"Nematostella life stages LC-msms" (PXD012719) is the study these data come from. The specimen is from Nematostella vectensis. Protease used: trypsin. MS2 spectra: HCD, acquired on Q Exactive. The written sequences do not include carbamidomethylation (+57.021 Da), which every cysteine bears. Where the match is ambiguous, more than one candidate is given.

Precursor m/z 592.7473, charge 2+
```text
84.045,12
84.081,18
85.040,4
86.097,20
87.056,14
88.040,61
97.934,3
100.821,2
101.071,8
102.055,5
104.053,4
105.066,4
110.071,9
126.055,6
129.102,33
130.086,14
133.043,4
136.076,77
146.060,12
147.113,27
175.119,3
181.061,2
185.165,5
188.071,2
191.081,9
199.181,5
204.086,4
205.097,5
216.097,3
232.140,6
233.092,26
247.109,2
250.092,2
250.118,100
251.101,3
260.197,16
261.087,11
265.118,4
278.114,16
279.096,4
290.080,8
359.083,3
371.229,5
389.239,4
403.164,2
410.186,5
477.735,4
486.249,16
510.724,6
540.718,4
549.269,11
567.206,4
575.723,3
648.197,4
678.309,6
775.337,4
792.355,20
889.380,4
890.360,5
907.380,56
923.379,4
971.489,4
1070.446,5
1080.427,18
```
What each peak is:
* 84.045 = immonium E-H2O
* 84.081 = immonium K-NH3
* 86.097 = immonium L/I
* 87.056 = a1
* 88.040 = immonium D
* 102.055 = immonium E
* 129.102 = y1-H2O
* 130.086 = y1-NH3
* 133.043 = immonium C(cam)
* 136.076 = immonium Y
* 147.113 = y1
* 250.118 = a2
* 251.101 = internal YD-CO
* 260.197 = y2
* 261.087 = b2-NH3
* 278.114 = b2
* 279.096 = internal YD
* 290.080 = internal EC
* 371.229 = y3-H2O
* 389.239 = y3
* 403.164 = internal CEL
* 549.269 = y4
* 678.309 = y5
* 792.355 = y6
* 890.360 = y7-NH3
* 907.380 = y7
* 1070.446 = y8
Proposed peptide: NYDNECELK, 0.99
Modifications: only the fixed ones | Elemental formula: C48H73N13O20S | Theoretical neutral mass: 1183.4816 Da | Error: -1.3 ppm | Matched intensity: 72% | Cleavages seen: 8 of 8 | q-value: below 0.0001 | Precursor neutral mass: 1183.480 Da | Residues the ladder does not order: none